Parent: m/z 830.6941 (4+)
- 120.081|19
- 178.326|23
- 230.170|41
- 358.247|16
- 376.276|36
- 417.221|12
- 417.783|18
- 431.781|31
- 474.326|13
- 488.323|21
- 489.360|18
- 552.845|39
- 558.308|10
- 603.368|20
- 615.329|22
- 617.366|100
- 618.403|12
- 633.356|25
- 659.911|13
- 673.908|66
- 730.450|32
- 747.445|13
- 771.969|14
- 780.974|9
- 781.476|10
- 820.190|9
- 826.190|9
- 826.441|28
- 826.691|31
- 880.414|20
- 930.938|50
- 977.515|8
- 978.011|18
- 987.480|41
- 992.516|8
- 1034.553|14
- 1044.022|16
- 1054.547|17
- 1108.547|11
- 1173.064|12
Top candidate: [TMT6plex]-K[TMT6plex]QFLEELLTTQ[Deamidated]C[Methylthio]DRFSQEEIK[TMT6plex] - 65% / [TMT6plex]-K[TMT6plex]QFLEELLTTQC[Methylthio]DRFSQ[Deamidated]EEIK[TMT6plex] - 30%
Localization is not certain.
Neutral mass: 3318.747 Da
Peak labels (best match):
m/z 376.276: y1
m/z 489.360: y2
m/z 618.403: y3
m/z 747.445: y4
m/z 633.356: y8^2+
m/z 880.414: y12^2+
m/z 930.938: y13^2+
m/z 987.480: y14^2+
m/z 1044.022: y15^2+
m/z 1108.547: y16^2+
m/z 1173.064: y17^2+
m/z 358.247: b2^2+
m/z 431.781: b3^2+
m/z 488.323: b4^2+
m/z 552.845: b5^2+
m/z 617.366: b6^2+
m/z 673.908: b7^2+
m/z 730.450: b8^2+
m/z 780.974: b9^2+
m/z 771.969: b9-H2O^2+
m/z 826.190: parent-H2O^4+
m/z 826.441: parent-NH3^4+
m/z 120.081: imm F
m/z 230.170: intact tag
m/z 781.476: b9^2+ iso1
m/z 826.691: parent-NH3^4+ iso1

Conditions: Derived from Mus musculus. The peptides come from proteins digested with trypsin. These spectra were measured on Orbitrap Fusion Lumos.